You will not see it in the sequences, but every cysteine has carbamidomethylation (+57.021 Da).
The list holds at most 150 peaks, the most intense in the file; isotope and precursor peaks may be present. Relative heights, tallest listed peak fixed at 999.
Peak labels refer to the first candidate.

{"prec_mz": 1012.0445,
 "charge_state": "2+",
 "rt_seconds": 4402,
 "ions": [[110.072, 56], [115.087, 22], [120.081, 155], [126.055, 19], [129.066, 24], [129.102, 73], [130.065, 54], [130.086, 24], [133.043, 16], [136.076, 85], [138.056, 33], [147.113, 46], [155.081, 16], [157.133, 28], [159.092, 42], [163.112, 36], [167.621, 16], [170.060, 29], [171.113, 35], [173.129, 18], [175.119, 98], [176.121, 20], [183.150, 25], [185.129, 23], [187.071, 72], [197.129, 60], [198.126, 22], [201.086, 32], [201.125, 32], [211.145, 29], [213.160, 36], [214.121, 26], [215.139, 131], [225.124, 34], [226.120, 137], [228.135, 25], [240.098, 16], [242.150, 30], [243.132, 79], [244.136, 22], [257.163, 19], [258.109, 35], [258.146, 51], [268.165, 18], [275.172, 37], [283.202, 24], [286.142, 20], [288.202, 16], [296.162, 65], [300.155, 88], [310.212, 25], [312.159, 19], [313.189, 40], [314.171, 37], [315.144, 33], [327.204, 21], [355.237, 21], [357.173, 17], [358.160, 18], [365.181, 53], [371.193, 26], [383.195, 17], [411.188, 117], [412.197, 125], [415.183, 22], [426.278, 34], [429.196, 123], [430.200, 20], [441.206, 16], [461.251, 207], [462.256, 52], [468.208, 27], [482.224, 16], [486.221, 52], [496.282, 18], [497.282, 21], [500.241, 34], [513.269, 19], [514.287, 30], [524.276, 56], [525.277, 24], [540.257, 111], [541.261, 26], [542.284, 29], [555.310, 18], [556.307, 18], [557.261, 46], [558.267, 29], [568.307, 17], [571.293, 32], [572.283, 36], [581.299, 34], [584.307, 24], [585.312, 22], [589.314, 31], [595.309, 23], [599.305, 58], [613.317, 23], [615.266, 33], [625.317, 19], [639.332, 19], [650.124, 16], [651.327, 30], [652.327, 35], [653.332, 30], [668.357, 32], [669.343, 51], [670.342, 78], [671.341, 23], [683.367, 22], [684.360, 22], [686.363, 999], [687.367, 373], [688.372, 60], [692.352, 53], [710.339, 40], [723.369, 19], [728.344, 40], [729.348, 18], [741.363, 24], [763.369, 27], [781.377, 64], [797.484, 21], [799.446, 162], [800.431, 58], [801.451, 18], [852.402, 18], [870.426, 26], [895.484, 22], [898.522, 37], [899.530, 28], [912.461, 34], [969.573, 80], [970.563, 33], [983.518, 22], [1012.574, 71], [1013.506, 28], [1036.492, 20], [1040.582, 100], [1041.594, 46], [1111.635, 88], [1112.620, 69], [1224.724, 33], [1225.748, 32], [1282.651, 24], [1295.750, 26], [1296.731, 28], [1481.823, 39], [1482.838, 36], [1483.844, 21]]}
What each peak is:
y(1) 147.113
y(2) 275.172
y(3) 461.251
y(4) 589.314
y(5) 686.363
y(6) 799.446
y(7) 898.522
y(8) 969.573
y(9) 1040.582
y(10) 1111.635
y(11) 1224.724
y(12) 1295.750
y(14) 1481.823
b(2) 243.132
b(3) 314.171
b(4) 429.196
b(5) 542.284
b(6) 599.305
b(7) 728.344
b(9) 912.461
b(10) 983.518
y(1)-H2O 129.102
y(1)-NH3 130.086
y(2)-H2O 257.163
y(2)-NH3 258.146
y(4)-NH3 572.283
y(5)-NH3 669.343
b(2)-H2O 225.124
b(3)-H2O 296.162
b(4)-H2O 411.188
b(5)-H2O 524.276
b(6)-H2O 581.299
b(7)-H2O 710.339
b(8)-H2O 781.377
a(2) 215.139
a(5) 514.287
internal-IA-CO 157.133
internal-LG 171.113
internal-IP-CO 183.150
internal-IA 185.129
internal-AD 187.071
internal-PQ-CO 198.126
internal-EA 201.086
internal-IP 211.145
internal-VI 213.160
internal-AAA 214.121
internal-PQ 226.120
internal-GEA-H2O 240.098
internal-AAV 242.150
internal-GEA 258.109
internal-DLG 286.142
internal-IAD 300.155
internal-VIP 310.212
internal-AAAV 313.189
internal-QW 315.144
internal-ALAA 327.204
internal-AAVI 355.237
internal-LGEA 371.193
internal-PQW 412.197
internal-DLGE 415.183
internal-PQWQ 540.257
imm. W 159.092
b(2) M+1 244.136
b(4) M+1 430.200
y(3) M+1 462.256
b(5)-H2O M+1 525.277
internal-PQWQ M+1 541.261
y(5) M+1 687.367
y(5) M+2 688.372
b(7) M+1 729.348
y(7) M+1 899.530
y(9) M+1 1041.594
y(14) M+1 1482.838
y(14) M+2 1483.844
Ranking:
#1 EIADLGEALAAAVIPQWQK | 99%
Modifications: none
Precursor error: -2.0 ppm
Share of listed intensity explained: 67%
Cleavages seen: 17 of 18
Protein: Alanine--tRNA ligase (AARS, G1SW24)

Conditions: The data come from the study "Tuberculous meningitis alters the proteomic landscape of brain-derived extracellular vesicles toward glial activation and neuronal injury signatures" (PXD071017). Organism: Oryctolagus cuniculus. Sample details: material: brain-derived extracellular vesicles. Cleaved with trypsin. The measurements were made on Orbitrap Exploris 240.